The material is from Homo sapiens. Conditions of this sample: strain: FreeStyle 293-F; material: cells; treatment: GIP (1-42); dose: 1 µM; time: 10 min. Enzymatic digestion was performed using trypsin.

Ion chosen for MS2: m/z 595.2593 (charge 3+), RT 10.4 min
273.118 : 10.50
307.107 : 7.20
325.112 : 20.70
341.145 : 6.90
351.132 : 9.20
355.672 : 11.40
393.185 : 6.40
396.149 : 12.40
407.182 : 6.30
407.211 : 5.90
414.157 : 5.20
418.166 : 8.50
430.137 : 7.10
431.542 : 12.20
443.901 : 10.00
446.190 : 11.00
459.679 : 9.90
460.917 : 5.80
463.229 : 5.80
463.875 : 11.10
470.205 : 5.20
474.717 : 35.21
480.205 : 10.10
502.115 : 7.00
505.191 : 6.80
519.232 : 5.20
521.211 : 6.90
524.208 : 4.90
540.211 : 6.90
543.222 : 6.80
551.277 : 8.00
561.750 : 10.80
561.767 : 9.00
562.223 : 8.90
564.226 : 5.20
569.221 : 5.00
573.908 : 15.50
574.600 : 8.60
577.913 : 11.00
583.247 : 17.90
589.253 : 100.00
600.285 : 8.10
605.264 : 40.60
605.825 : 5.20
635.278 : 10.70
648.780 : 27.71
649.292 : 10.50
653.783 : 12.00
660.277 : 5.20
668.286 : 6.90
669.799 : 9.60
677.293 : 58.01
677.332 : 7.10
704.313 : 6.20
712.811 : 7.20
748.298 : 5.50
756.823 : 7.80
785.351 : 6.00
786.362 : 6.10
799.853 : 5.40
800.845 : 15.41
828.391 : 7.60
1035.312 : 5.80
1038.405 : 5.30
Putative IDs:
* QGSSAGSSSSYGQHGSGSR 99%
Modifications: none
Bonds covered: 11 of 18
Protein match: Hornerin (HRNR, Q86YZ3)
Residues: 507-525
Species: Homo sapiens
Residues the ladder does not order: Q1-G2, G12-Q13, G15-R19
Peak assignments:
- 273.118: b3
- 355.672: y7-H2O++
- 393.185: y8++
- 414.157: b5-NH3
- 463.229: y5
- 470.205: b6-H2O
- 474.717: y9++
- 561.750: y11++
- 589.253: parent-H2O+++
- 600.285: y6
- 605.264: y12++
- 648.780: y13++
- 668.286: y14-H2O++
- 677.293: y14++
- 712.811: y15++
- 799.853: y17++
- 1038.405: b12-H2O